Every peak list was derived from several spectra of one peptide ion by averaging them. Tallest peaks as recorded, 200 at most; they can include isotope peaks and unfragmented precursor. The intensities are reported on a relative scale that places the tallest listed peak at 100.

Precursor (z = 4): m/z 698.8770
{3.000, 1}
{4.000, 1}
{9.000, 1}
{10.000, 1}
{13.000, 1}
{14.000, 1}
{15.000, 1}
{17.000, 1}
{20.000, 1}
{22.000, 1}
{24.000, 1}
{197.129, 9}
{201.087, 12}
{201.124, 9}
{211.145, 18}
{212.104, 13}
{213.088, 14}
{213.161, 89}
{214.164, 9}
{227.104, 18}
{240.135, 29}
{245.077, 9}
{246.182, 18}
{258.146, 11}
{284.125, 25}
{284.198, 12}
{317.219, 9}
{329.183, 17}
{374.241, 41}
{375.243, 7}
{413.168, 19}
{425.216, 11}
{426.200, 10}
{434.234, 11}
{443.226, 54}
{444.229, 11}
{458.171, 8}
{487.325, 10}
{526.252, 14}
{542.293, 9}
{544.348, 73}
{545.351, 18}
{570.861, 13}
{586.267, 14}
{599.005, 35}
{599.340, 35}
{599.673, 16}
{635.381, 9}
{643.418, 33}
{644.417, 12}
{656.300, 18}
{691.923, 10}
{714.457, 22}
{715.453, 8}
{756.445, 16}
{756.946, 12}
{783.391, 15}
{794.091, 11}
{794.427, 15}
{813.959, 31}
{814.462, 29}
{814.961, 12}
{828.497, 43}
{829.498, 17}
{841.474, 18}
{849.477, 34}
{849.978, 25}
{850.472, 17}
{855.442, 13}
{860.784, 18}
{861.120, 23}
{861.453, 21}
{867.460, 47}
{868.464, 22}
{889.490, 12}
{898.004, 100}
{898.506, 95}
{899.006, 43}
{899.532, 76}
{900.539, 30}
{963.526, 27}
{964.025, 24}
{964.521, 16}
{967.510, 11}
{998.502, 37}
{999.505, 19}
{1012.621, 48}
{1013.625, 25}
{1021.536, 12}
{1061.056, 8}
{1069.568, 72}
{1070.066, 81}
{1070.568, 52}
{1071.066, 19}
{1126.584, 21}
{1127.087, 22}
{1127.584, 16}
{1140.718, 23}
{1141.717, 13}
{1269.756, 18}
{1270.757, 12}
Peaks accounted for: {"201.087": "internal-AE", "212.104": "internal-NP", "213.088": "internal-PD", "213.161": "b(2)", "214.164": "b(2) M+1", "240.135": "internal-EK-H2O", "245.077": "internal-DE", "246.182": "y(2)", "258.146": "internal-EK", "284.125": "internal-PAD", "284.198": "b(3)", "317.219": "y(3)", "329.183": "internal-AEK", "374.241": "y(4)", "375.243": "y(4) M+1", "413.168": "internal-PADE", "434.234": "b(8) 2+", "443.226": "internal-AEKN", "444.229": "internal-AEKN M+1", "458.171": "internal-NPDM", "487.325": "y(5)", "526.252": "internal-PADEL", "544.348": "y(6)", "545.351": "y(6) M+1", "570.861": "y(12) 2+", "599.005": "y(18) 3+", "599.340": "y(18) 3+ M+1", "599.673": "y(18) 3+ M+2", "635.381": "y(13) 2+", "643.418": "y(7)", "644.417": "y(7) M+1", "691.923": "y(14) 2+", "714.457": "y(8)", "715.453": "y(8) M+1", "756.445": "y(15) 2+", "756.946": "y(15) 2+ M+1", "794.091": "y(23) 3+", "794.427": "y(23) 3+ M+1", "813.959": "y(16) 2+", "814.462": "y(16) 2+ M+1", "814.961": "y(16) 2+ M+2", "828.497": "y(9)", "829.498": "y(9) M+1", "849.477": "y(17) 2+", "849.978": "y(17) 2+ M+1", "850.472": "y(17) 2+ M+2", "860.784": "y(25) 3+", "861.120": "y(25) 3+ M+1", "861.453": "y(25) 3+ M+2", "867.460": "b(8)", "868.464": "b(8) M+1", "889.490": "y(18)-NH3 2+", "898.004": "y(18) 2+", "898.506": "y(18) 2+ M+1", "899.006": "y(18) 2+ M+2", "899.532": "y(10)", "900.539": "y(10) M+1", "963.526": "y(19) 2+", "964.025": "y(19) 2+ M+1", "964.521": "y(19) 2+ M+2", "998.502": "b(9)", "999.505": "b(9) M+1", "1012.621": "y(11)", "1013.625": "y(11) M+1", "1061.056": "y(21)-NH3 2+", "1069.568": "y(21) 2+", "1070.066": "y(21) 2+ M+1", "1070.568": "y(21) 2+ M+2", "1071.066": "y(21) 2+ M+3", "1126.584": "y(22) 2+", "1127.087": "y(22) 2+ M+1", "1127.584": "y(22) 2+ M+2", "1140.718": "y(12)", "1141.717": "y(12) M+1", "1269.756": "y(13)", "1270.757": "y(13) M+1"}
Top hit: LVAEKNPDMPADELEKLANAVGIGAVK [99%]
Bonds covered: 23 of 26; Source protein: Arginine--tRNA ligase (argS, P11875); Location: 404-430

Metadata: Sample source (organism): Escherichia coli. These are HCD spectra.